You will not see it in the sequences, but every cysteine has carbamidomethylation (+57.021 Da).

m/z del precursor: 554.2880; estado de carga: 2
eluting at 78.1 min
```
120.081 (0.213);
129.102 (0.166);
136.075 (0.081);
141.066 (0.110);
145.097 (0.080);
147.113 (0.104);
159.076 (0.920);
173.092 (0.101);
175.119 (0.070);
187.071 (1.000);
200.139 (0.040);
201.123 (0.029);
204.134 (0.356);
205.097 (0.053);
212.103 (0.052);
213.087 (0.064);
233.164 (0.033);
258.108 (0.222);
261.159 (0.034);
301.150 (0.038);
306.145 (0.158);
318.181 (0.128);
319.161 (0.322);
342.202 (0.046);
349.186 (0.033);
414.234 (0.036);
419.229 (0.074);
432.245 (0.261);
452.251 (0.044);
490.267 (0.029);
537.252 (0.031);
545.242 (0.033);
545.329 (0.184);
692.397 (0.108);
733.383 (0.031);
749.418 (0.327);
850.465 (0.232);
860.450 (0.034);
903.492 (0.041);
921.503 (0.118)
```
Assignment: DAATGFLLDGK (confidence 0.99)
Calculated mass: 1106.5608 Da | Protein's organism: Homo sapiens | Order not fixed by the main ion series: D1-A2
Peak labels: 120.081 (Imm-F), 129.102 (y1-H2O), 145.097 (int. AT-CO), 147.113 (y1), 159.076 (a2), 173.092 (int. AT), 187.071 (b2), 204.134 (y2), 205.097 (int. GF), 233.164 (int. FL-CO), 258.108 (b3), 261.159 (int. FL), 301.150 (y3-H2O), 306.145 (int. TGF), 318.181 (int. GFL), 319.161 (y3), 342.202 (int. LLD), 414.234 (y4-H2O), 419.229 (int. TGFL), 432.245 (y4), 452.251 (y9-H2O++), 545.329 (y5), 692.397 (y6), 749.418 (y7), 850.465 (y8), 903.492 (y9-H2O), 921.503 (y9)

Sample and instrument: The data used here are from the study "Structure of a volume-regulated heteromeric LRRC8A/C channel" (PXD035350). The study's record names Homo sapiens and Mus musculus. Enzymatic digestion was performed using trypsin. Instrument used: Orbitrap Exploris 480.